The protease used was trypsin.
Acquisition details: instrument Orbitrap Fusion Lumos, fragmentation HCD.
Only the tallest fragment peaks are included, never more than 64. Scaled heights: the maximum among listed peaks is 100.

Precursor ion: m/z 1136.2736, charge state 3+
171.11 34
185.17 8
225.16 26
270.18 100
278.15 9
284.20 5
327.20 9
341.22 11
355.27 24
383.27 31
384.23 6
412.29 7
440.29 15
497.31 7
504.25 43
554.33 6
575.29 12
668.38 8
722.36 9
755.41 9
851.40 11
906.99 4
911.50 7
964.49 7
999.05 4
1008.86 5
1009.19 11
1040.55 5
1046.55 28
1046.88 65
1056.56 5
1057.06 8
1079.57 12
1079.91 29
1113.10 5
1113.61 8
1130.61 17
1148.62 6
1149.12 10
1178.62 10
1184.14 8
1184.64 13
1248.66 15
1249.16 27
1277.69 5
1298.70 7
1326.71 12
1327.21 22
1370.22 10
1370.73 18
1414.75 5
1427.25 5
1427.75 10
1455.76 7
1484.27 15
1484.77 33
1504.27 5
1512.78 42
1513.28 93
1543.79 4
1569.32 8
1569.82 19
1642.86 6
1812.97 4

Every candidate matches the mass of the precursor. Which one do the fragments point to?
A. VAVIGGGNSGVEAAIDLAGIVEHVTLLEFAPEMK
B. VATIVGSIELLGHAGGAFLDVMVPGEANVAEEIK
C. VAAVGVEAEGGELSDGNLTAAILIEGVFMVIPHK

A, namely VAVIGGGNSGVEAAIDLAGIVEHVTLLEFAPEMK. Series b and y, matched ions: 36 for A, 1 for B and 5 for C.

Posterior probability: 0.99
Explained peaks:
171.11	b2
270.18	b3
278.15	y2
284.20	int. AVI
327.20	int. VIGG
341.22	int. AVIG
355.27	a4
383.27	b4
412.29	a5
440.29	b5
497.31	b6
504.25	y4
554.33	b7
575.29	y5
668.38	b8
722.36	y6
755.41	b9
851.40	y7
906.99	y16++
911.50	b11
964.49	y8
999.05	y18++
1040.55	b12
1046.55	y31+++
1046.88	y31+++ iso1
1056.56	y19++
1057.06	b23-NH3++
1079.57	y32+++
1079.91	y32+++ iso1
1113.10	y20++
1113.61	y20++ iso1
1130.61	p-NH3+++
1148.62	y21++
1149.12	y21++ iso1
1178.62	y10
1184.14	y22++
1184.64	y22++ iso1
1248.66	y23++
1249.16	y23++ iso1
1277.69	y11
1326.71	y25++
1327.21	y25++ iso1
1370.22	y26++
1370.73	y26++ iso1
1414.75	y12
1427.25	y27++
1427.75	y27++ iso1
1455.76	y28++
1484.27	y29++
1484.77	y29++ iso1
1504.27	y30-NH3++
1512.78	y30++
1513.28	y30++ iso1
1543.79	y13
1569.32	y31++
1569.82	y31++ iso1
1642.86	y14
1812.97	y16